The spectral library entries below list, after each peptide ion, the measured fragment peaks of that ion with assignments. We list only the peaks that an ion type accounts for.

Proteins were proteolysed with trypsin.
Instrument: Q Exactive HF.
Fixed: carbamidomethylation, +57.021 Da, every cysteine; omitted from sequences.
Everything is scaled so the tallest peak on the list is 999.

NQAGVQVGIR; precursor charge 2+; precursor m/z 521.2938
175.119, 147 = y1
215.113, 34 = a2
226.082, 367 = b2-NH3
243.108, 442 = b2
285.155, 31 = internal GVQ
297.119, 89 = b3-NH3
314.145, 145 = b3
345.224, 199 = y3
354.139, 41 = b4-NH3
356.192, 32 = internal QAGV
371.166, 32 = b4
427.267, 31 = y4-NH3
444.291, 140 = y4
555.324, 53 = y5-NH3
572.350, 284 = y5
671.416, 106 = y6
711.415, 33 = y7-NH3
728.439, 779 = y7
799.477, 999 = y8
910.510, 45 = y9-NH3
Confidence: very strong, 99%

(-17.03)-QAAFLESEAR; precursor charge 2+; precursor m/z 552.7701
120.081, 999 = imm F
158.092, 58 = y1-NH3
175.119, 307 = y1
215.139, 61 = internal LE-CO
233.164, 115 = internal FL-CO
243.133, 42 = internal LE
246.156, 154 = y2
254.113, 42 = b3
261.159, 42 = internal FL
373.186, 170 = a4
401.181, 151 = b4
462.229, 289 = y4
573.261, 78 = y5-H2O
591.271, 546 = y5
704.355, 462 = y6
Confidence: very strong, 99%